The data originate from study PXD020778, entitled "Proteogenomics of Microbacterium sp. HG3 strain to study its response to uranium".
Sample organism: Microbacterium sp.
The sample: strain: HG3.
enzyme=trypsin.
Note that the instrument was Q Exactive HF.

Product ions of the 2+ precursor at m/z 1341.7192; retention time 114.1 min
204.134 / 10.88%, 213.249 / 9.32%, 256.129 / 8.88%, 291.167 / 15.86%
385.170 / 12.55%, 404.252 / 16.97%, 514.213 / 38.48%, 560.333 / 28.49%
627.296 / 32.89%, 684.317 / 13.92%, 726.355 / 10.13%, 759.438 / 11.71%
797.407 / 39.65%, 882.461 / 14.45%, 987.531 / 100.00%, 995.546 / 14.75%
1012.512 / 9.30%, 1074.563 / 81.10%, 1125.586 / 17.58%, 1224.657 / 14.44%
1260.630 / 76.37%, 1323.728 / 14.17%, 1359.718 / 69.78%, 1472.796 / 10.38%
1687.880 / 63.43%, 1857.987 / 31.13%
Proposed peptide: VVPASEELGISQIVWSPMAQGVLSGK
Match probability: 0.99
Mods: none; Chemical formula: C120H196N30O37S; Theoretical neutral mass: 2681.4098 Da; Precursor error: +5.2 ppm; Intensity explained: 85%; Measured neutral mass: 2681.424 Da; Order not fixed by the main ion series: V1-L8, S11-Q12, P17-M18, A19-Q20, G21-V22, G25-K26
Ions assigned: y2 at 204.134 | internal PAS at 256.129 | y3 at 291.167 | internal PASE at 385.170 | y4 at 404.252 | internal PASEE at 514.213 | y6 at 560.333 | internal PASEEL at 627.296 | y8 at 759.438 | b9 at 882.461 | y10 at 987.531 | b10 at 995.546 | y11 at 1074.563 | y12 at 1260.630 | b13 at 1323.728 | y13 at 1359.718 | y14 at 1472.796 | y16 at 1687.880 | y18 at 1857.987